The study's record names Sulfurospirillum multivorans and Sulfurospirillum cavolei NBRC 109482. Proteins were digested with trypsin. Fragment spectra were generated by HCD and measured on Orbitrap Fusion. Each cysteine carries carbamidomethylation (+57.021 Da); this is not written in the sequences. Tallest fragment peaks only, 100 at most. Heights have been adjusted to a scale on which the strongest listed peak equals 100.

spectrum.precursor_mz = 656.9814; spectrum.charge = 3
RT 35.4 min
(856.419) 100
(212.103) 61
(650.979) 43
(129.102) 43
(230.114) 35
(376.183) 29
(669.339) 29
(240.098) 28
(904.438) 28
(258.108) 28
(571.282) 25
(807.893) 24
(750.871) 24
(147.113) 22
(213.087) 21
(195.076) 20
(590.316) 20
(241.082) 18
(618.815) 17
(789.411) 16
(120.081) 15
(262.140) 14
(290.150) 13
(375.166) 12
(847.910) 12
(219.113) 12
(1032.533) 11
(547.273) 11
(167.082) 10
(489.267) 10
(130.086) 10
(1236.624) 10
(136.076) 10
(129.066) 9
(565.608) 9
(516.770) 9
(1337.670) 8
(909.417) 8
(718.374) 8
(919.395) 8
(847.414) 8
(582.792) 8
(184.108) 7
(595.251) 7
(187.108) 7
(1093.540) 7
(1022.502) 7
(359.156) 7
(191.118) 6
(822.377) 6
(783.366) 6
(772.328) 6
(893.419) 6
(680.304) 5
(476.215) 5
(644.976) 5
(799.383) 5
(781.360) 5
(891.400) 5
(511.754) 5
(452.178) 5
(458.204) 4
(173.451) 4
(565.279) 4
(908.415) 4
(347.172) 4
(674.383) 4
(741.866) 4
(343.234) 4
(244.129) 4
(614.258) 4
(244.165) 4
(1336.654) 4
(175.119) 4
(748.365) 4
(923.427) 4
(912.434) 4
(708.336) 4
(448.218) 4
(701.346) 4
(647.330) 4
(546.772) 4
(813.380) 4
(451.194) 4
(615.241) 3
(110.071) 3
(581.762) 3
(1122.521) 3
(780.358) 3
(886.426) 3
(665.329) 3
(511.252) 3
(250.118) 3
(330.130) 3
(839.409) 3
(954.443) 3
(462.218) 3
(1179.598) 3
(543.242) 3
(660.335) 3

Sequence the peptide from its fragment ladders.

The precursor ion (m/z 656.9814, charge 3+) has a neutral mass of 1967.922 Da.

Beginning at water plus a proton (19.018), read the y ions from the C-terminus:
y1 147.113: +128.095 = K
y2 262.140: +115.027 = D
y3 376.183: +114.043 = N
y4 489.267: +113.084 = L/I
y5 590.316: +101.049 = T
y6 718.374: +128.058 = Q
y7 789.411: +71.037 = A
y8 904.438: +115.027 = D
y9 1032.533: +128.095 = K
y10 1179.598: +147.065 = F
y11 1236.624: +57.026 = G
y12 1337.670: +101.046 = T
From the end of the y ladder to the whole peptide (MH+): 631.26 = a gap, not read here

The steps fix [gap 631.26]TGFKDAQTLNDK, where a mass stands for residues that they leave open. L stands for leucine or isoleucine, which have the same mass.

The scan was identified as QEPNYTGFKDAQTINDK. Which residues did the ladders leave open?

631.26 = QEPNY (calculated 631.260)
The whole peptide comes to 1967.922 Da, against 1967.922 measured.

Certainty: very strong, 99%
Interpreted peaks: 147.113 [y1]; 262.140 [y2]; 376.183 [y3]; 489.267 [y4]; 590.316 [y5]; 718.374 [y6]; 789.411 [y7]; 904.438 [y8]; 1032.533 [y9]; 516.770 [y9²⁺]; 1179.598 [y10]; 1236.624 [y11]; 618.815 [y11²⁺]; 1337.670 [y12]; 669.339 [y12²⁺]; 750.871 [y13²⁺]; 807.893 [y14²⁺]; 856.419 [y15²⁺]; 571.282 [y15³⁺]; 258.108 [b2]; 129.102 [y1-H2O]; 130.086 [y1-NH3]; 244.129 [y2-H2O]; 359.156 [y3-NH3]; 701.346 [y6-NH3]; 886.426 [y8-H2O]; 660.335 [y12-H2O²⁺]; 741.866 [y13-H2O²⁺]; 799.383 [y14-NH3²⁺]; 847.414 [y15-H2O²⁺]; 847.910 [y15-NH3²⁺]; 912.434 [y16-NH3²⁺]; 240.098 [b2-H2O]; 241.082 [b2-NH3]; 451.194 [b4-H2O]; 452.178 [b4-NH3]; 614.258 [b5-H2O]; 615.241 [b5-NH3]; 772.328 [b7-H2O]; 919.395 [b8-H2O]; 581.762 [b10-H2O²⁺]; 230.114 [a2]; 650.979 [prec-H2O³⁺]; 184.108 [int PN-CO]; 212.103 [int PN]; 375.166 [int PNY]; 448.218 [int GFKD]; 476.215 [int PNYT]; 680.304 [int PNYTGF]; 120.081 [imm F]; 136.076 [imm Y]